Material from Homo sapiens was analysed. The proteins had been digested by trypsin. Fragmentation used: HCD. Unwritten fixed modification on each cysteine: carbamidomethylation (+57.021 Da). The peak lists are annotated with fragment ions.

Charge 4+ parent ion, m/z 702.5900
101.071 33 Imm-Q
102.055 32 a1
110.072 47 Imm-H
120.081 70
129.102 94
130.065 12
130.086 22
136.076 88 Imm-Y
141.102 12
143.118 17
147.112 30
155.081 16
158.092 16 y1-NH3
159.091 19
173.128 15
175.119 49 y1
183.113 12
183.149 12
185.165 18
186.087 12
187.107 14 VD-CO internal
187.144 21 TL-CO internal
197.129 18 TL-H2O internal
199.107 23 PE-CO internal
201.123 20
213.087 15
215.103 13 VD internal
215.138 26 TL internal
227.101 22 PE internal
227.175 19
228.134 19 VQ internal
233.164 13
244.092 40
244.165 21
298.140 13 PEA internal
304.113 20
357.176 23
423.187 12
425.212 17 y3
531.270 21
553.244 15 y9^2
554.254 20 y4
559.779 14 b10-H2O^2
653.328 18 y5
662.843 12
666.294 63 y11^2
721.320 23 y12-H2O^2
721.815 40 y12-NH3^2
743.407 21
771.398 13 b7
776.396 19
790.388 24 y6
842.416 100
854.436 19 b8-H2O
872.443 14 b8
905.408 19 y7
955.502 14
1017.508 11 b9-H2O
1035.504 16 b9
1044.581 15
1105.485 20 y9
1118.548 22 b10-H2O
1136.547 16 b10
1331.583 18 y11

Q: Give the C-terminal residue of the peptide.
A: R (arginine).

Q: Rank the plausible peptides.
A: EGTLRVDTYTLVQPEAEDHVESYR
Probability correct: 99%
Other candidates: none close
Likely co-fragmented peptide: STDFLPVDCPVR, 2+, precursor 703.34. Ions: b3 304.113, y4 531.270, y7 842.416, y8 955.502